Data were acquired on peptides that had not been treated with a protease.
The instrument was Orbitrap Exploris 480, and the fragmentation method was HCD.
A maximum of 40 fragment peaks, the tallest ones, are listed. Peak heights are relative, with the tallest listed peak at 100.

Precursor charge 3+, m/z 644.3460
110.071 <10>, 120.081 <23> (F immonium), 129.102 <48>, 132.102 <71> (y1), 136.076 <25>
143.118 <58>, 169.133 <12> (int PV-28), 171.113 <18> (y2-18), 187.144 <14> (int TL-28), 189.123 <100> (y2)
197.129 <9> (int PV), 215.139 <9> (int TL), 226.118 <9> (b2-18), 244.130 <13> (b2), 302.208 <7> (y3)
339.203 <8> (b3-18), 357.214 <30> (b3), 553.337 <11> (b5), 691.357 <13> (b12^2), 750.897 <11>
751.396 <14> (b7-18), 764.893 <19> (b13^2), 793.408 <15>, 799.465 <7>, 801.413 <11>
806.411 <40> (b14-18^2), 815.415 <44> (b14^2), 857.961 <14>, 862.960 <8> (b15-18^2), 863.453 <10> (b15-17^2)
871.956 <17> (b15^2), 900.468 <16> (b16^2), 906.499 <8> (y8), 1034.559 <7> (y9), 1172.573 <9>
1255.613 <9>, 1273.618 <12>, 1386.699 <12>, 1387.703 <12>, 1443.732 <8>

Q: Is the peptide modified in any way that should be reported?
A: No, none to report.

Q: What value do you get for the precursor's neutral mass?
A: 1930.016 Da, from (m/z − 1.00728) × 3.

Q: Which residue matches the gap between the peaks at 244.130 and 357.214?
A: The distance between the peaks is 113.084, which fits the residue mass of leucine or isoleucine (L/I), 113.084.

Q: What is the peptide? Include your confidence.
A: KDLPVSEQQERAFTLGL, high, 99%